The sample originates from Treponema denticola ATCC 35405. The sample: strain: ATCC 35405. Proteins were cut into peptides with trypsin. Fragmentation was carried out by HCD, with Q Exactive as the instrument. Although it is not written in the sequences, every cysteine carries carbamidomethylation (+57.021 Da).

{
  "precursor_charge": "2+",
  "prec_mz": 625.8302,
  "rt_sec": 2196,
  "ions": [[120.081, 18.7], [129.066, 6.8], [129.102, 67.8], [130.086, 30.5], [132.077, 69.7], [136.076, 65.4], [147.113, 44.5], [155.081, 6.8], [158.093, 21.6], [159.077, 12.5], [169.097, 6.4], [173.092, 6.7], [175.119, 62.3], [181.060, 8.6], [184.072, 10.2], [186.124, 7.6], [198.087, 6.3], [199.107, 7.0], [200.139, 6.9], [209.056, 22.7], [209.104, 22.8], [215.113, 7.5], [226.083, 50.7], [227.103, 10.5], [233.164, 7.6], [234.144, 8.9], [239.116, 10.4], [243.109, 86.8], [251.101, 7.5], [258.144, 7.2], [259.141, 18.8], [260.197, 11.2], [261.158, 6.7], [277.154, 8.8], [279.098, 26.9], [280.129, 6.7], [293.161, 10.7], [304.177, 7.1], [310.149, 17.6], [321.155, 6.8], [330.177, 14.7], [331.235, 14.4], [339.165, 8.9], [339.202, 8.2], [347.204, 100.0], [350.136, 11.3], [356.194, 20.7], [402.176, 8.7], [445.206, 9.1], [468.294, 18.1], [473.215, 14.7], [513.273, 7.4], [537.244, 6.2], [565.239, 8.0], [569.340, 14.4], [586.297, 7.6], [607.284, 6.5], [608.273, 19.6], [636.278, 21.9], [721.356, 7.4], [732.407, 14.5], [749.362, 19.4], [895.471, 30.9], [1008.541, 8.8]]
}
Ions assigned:
147.113 → y1
260.197 → y2
331.235 → y3
468.294 → y4
569.340 → y5
732.407 → y6
895.471 → y7
1008.541 → y8
243.109 → b2
356.194 → b3
129.102 → y1-H2O
130.086 → y1-NH3
226.083 → b2-NH3
339.165 → b3-NH3
215.113 → a2
310.149 → internal THA
402.176 → internal YTH
473.215 → internal YTHA
565.239 → internal YYTH
136.076 → Y immonium
Interpretation: NQIYYTHALK
Conf.: high
Explained intensity: 44%
Bond coverage: 8 of 9
Protein: Oligopeptide/dipeptide ABC transporter, permease protein (TDE_1275, Q73N80)
Location: 227-236
Protein's organism: Treponema denticola
Precursor neutral mass: 1249.646 Da
Residues whose order the peaks leave open: N1-Q2